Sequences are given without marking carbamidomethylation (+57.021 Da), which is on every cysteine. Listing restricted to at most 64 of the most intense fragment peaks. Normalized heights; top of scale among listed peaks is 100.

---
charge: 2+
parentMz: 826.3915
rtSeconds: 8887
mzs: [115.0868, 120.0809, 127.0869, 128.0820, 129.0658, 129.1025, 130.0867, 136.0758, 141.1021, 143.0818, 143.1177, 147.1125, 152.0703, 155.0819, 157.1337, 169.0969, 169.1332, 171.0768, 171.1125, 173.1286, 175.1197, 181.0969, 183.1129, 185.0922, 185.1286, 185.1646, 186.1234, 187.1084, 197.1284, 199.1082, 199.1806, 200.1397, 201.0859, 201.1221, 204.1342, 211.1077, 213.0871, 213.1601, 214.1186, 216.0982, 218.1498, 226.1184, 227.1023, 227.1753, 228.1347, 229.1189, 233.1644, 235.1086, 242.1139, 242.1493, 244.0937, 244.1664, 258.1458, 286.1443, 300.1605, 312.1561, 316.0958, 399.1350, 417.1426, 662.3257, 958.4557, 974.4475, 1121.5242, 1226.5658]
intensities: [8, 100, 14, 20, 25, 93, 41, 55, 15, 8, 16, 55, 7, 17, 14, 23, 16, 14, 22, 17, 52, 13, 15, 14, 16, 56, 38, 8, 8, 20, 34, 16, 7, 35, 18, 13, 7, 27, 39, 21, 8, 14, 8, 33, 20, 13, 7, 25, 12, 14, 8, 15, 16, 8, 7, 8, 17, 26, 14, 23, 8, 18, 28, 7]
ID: QGMTIYSTQFGGYAK
Certainty: probable
Other candidates: none
Modifications: none; Calculated monoisotopic mass: 1650.7712 Da; Error: -1.7 ppm; Backbone bonds with an ion: 4 of 14; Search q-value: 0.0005; Protein match: Heme-binding protein 1 (HEBP1, A0A674HK34); Residues: 211-225; Organism: Taeniopygia guttata; Precursor neutral mass: 1650.768 Da; Order not shown by the fragments: Q1-I5, S7-Y13
Peak annotations:
ion	m/z
imm(F)	120.0809
y1-H2O	129.1025
y1-NH3	130.0867
imm(Y)	136.0758
y1	147.1125
y2-H2O	200.1397
y2-NH3	201.1221
y2	218.1498
y9	958.4557
y10	1121.5242

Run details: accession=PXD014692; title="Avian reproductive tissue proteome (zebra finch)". The sample under study is from Taeniopygia guttata. Recorded for this sample: run type: fraction series; extract: RIPA buffer protein extract, SDS-PAGE in-gel tryptic digest. Digest: trypsin. MS2 spectra: HCD, acquired on Q Exactive.